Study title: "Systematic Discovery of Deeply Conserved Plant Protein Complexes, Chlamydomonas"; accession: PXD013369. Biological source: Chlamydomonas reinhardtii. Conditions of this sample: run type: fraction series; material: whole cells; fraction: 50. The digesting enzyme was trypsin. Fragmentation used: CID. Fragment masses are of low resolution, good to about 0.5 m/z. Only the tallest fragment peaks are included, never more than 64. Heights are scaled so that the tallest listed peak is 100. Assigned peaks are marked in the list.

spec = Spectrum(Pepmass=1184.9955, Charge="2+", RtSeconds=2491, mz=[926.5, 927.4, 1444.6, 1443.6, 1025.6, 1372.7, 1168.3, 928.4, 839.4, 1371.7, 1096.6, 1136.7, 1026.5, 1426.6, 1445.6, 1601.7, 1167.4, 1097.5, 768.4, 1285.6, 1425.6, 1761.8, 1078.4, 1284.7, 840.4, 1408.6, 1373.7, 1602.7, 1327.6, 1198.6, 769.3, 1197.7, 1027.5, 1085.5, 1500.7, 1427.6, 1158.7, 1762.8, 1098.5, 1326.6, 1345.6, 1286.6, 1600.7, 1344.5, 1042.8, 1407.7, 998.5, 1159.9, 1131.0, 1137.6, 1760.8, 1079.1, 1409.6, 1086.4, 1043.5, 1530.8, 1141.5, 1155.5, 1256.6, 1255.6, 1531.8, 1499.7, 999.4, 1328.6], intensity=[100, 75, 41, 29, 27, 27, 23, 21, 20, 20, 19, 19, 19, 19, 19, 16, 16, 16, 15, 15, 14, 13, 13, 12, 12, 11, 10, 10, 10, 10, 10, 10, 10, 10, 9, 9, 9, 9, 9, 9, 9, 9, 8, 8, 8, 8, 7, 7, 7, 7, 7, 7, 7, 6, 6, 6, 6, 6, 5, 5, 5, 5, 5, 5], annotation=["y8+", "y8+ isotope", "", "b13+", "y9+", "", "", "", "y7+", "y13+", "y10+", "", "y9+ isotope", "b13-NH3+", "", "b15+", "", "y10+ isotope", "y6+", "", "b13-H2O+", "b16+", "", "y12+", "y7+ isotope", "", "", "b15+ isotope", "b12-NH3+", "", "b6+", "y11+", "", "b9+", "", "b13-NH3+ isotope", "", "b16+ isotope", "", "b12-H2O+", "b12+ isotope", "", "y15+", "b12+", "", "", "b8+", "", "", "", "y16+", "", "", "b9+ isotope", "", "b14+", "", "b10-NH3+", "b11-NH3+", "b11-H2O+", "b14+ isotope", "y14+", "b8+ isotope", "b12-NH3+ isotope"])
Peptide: DVAC(cam)YC(cam)TQSSTAVSAC(cam)NEFAK [confident]
PTMs: carbamidomethylation on C4, carbamidomethylation on C6 and carbamidomethylation on C16
Theoretical neutral mass: 2367.9770 Da
Precursor error: -0.2 ppm